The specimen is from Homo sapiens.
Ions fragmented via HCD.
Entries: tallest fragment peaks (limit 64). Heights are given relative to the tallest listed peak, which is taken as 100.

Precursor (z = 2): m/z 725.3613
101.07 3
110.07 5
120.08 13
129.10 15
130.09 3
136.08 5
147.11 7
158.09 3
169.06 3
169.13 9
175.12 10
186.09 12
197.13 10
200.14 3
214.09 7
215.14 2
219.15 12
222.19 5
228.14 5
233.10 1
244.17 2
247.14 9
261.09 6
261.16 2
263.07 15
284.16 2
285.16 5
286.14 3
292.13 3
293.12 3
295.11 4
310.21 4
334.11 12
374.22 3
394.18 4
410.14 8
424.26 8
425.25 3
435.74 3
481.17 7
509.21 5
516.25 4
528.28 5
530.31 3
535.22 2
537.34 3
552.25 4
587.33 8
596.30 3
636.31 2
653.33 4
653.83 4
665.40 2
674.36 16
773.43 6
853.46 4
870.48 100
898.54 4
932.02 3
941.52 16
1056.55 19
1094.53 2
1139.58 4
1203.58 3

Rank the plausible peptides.
1) VFM(+15.99)DAPVSGGVGAAR | 99%

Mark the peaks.
y1 (175.12); y4 (374.22); y6 (530.31); y7 (587.33); y8 (674.36); y9 (773.43); y10 (870.48); y10^2 (435.74); y11 (941.52); y12 (1056.55); y13 (1203.58); b2 (247.14); b3 (394.18); b4 (509.21); y1-NH3 (158.09); y10-NH3 (853.46); y13-CH4SO (1139.58); b5-CH4SO (516.25); a2 (219.15); PV-CO internal (169.13); PV internal (197.13); VGA internal (228.14); M(+15.99)D internal (263.07); PVS internal (284.16); GVGA internal (285.16); FM(+15.99) internal (295.11); M(+15.99)DA internal (334.11); FM(+15.99)D internal (410.14); FM(+15.99)DA internal (481.17); Imm-F (120.08)

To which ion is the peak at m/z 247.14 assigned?
Peak m/z 247.14 -> b2: the first 2 residues (VF), charge 1+.

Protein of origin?
3-hydroxyisobutyrate dehydrogenase, mitochondrial (HIBADH, P31937), residues 153 to 167.